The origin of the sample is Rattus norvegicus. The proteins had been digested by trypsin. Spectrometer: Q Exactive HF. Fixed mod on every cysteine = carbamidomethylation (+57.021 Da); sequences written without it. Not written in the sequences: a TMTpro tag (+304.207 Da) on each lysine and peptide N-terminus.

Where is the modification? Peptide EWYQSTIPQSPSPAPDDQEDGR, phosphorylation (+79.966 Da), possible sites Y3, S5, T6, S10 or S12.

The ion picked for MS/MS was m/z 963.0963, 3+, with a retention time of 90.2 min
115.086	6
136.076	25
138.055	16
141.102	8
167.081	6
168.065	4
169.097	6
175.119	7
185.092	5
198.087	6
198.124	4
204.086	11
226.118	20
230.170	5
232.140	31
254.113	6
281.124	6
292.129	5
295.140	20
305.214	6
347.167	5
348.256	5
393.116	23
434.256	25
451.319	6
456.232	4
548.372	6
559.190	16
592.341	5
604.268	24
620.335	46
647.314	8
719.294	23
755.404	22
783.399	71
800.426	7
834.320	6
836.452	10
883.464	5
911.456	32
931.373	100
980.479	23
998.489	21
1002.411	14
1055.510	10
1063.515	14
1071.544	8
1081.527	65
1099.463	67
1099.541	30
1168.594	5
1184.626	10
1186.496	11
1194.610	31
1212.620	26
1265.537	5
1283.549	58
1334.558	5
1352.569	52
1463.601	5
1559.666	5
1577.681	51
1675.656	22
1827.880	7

EWYQSTIPQS(+79.97)PSPAPDDQEDGR, with S10 as the site. Modification at S10 explains y11 at 1186.496 and y12 at 1283.549; modification at S12 does not. Compatible with b6 at 1099.541, b7 at 1212.620 and y15 at 1675.656: S10. Not compatible: T6. Judged by b6 at 1099.541, b7 at 1212.620 and y15 at 1675.656, the fit is to S10 and not to S5.

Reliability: confident, 99%
Fragment annotation: immonium Y = 136.076 | int PA-CO = 141.102 | int PS-H2O = 167.081 | int PA = 169.097 | y1 = 175.119 | int PS = 185.092 | int PQ-CO = 198.124 | int PQ = 226.118 | y2 = 232.140 | int YQ = 292.129 | intact tag = 305.214 | y3 = 347.167 | int PQS(+79.97) = 393.116 | b1 = 434.256 | a2 = 592.341 | y5 = 604.268 | b2 = 620.335 | y6 = 719.294 | a3 = 755.404 | b3 = 783.399 | y7 = 834.320 | a4 = 883.464 | b4 = 911.456 | y8 = 931.373 | b5-H2O = 980.479 | b5 = 998.489 | y9 = 1002.411 | a6 = 1071.544 | b6-H2O = 1081.527 | y10 = 1099.463 | b6 = 1099.541 | a7 = 1184.626 | y11 = 1186.496 | b7-H2O = 1194.610 | b7 = 1212.620 | y12-H2O = 1265.537 | y12 = 1283.549 | y13-H3PO4 = 1352.569 | y15-H3PO4 = 1577.681 | y15 = 1675.656